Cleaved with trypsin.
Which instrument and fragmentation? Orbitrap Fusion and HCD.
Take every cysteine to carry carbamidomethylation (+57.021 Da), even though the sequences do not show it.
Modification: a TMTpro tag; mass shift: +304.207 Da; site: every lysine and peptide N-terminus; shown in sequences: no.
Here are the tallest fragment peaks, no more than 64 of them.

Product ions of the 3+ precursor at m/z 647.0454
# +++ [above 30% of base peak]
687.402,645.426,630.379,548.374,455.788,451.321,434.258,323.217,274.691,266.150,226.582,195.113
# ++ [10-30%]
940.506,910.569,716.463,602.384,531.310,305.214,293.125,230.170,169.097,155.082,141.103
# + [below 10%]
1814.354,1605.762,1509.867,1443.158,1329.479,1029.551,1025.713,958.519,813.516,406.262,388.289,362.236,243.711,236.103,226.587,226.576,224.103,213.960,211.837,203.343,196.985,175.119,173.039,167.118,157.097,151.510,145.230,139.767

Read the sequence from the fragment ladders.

Neutral mass 1938.114 Da (precursor m/z 647.0454, 3+).

y ladder, starting at 19.018 for water plus a proton, read from the C-terminus:
y1 451.321: +432.303 = K(+304.21)
y2 548.374: +97.053 = P
y3 645.426: +97.052 = P
y4 716.463: +71.037 = A
y5 813.516: +97.053 = P
y6 910.569: +97.053 = P
What remains between the final y ion and the whole peptide (MH+)? 1028.55 = a gap of unknown composition

For the b series, read from the N-terminus and start from a proton (1.007):
b1 434.258: +433.251 = E with the terminal +304.21
b2 531.310: +97.052 = P
b3 630.379: +99.069 = V
b4 687.402: +57.023 = G
b ion 958.519: +271.117 = a mass that would fit D + R
b ion 1029.551: +71.032 = A

Combined: EPVG(271.117 Da)APPAPPK. These steps give only the mass of each gap.

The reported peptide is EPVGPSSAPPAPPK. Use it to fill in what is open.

The gap of 271.117 is PSS, calculated 271.117.
Calculated mass 1938.107 Da; observed 1938.114 Da.

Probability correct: 99%
Explained peaks: b1+ at 434.26; y3+ at 645.43; y3++ at 323.22; y2+ at 548.37; b3+ at 630.38; b4+ at 687.40; y6++ at 455.79; y1+ at 451.32; internal APP at 266.15; y2++ at 274.69; internal PP at 195.11; a3+ at 602.38; intact tag at 305.21; internal AP at 169.10; y6+ at 910.57; b2+ at 531.31; b7-H2O+ at 940.51; y4+ at 716.46; internal GP at 155.08; internal AP-CO at 141.10; b8+ at 1029.55; a1+ at 406.26; b7+ at 958.52; internal PP-CO at 167.12; internal VG at 157.10; y5+ at 813.52